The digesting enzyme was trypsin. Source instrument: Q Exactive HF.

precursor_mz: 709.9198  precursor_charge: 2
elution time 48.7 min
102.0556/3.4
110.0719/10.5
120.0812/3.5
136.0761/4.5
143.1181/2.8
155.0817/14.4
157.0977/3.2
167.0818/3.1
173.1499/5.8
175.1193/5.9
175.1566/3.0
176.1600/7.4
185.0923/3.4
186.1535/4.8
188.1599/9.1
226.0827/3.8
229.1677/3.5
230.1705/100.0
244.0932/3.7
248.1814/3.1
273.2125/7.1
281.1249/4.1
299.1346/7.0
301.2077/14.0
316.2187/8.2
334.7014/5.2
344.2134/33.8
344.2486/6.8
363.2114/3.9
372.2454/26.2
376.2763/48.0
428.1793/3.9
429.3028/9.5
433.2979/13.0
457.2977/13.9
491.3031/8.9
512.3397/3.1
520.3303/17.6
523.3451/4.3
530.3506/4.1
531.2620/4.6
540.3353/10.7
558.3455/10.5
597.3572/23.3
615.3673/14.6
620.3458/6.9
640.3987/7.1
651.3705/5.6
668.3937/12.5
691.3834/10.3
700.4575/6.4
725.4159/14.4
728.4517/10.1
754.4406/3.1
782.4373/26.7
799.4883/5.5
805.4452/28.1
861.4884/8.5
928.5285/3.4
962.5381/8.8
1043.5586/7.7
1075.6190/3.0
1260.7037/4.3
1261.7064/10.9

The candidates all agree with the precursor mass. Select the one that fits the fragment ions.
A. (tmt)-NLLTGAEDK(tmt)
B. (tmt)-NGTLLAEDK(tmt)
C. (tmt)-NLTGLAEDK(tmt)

Option C. Compare the matched b and y ions: 12 for A, 11 for B and 15 for C.

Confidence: 99%
Annotation: [(376.2763, "y1"), (491.3031, "y2"), (620.3458, "y3"), (691.3834, "y4"), (861.4884, "y6"), (962.5381, "y7"), (1075.6190, "y8"), (344.2134, "b1"), (457.2977, "b2"), (558.3455, "b3"), (615.3673, "b4"), (728.4517, "b5"), (799.4883, "b6"), (928.5285, "b7"), (1043.5586, "b8"), (540.3353, "b3-H2O"), (597.3572, "b4-H2O"), (316.2187, "a1"), (429.3028, "a2"), (530.3506, "a3"), (700.4575, "a5"), (102.0556, "Imm-E"), (230.1705, "cleaved tag")]